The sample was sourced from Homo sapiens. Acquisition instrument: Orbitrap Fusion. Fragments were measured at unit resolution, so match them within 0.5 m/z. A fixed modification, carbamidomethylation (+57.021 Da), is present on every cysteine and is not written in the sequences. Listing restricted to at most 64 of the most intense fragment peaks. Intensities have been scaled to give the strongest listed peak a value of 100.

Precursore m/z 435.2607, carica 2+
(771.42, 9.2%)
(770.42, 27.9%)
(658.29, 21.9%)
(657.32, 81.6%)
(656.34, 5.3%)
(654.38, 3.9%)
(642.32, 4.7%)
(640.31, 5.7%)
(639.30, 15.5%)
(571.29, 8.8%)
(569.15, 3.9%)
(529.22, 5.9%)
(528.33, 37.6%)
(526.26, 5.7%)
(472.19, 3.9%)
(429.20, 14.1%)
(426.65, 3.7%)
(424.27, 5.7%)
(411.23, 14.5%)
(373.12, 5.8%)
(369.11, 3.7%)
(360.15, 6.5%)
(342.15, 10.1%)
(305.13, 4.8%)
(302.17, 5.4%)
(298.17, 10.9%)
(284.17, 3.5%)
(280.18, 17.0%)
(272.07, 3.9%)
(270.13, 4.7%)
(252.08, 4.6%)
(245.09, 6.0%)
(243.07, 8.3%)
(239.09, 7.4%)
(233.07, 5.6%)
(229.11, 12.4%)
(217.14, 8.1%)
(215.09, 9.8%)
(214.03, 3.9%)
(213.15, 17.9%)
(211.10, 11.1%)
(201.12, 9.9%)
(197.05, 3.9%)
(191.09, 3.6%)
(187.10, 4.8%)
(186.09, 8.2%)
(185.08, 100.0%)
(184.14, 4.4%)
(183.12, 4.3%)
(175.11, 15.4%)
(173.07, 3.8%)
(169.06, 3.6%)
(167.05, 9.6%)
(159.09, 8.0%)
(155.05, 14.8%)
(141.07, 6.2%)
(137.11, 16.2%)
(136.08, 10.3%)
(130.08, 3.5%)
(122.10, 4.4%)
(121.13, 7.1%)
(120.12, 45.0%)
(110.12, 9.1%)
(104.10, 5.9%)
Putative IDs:
#1 VLEVMLR[Label:13C(6)15N(4)]	99%
PTMs: a heavy SILAC label on R7; Elemental formula: C32[13C]6H70N6[15N]4O10S; Theoretical neutral mass: 868.5080 Da; Precursor error: -1.3 ppm; Share of listed intensity explained: 53%; Bond coverage: 5 of 6; From protein: TELO2-interacting protein 1 homolog (TTI1, O43156); Observed mass: 868.507 Da; Order not fixed by the main ion series: L6-R7
Peaks accounted for: 298.17 [y2], 429.20 [y3], 528.33 [y4], 657.32 [y5], 770.42 [y6], 213.15 [b2], 342.15 [b3], 167.05 [y1-H2O], 280.18 [y2-H2O], 411.23 [y3-H2O], 639.30 [y5-H2O], 185.08 [y1 or a2], 104.10 [M immonium], 529.22 [y4 isotope], 658.29 [y5 isotope], 771.42 [y6 isotope]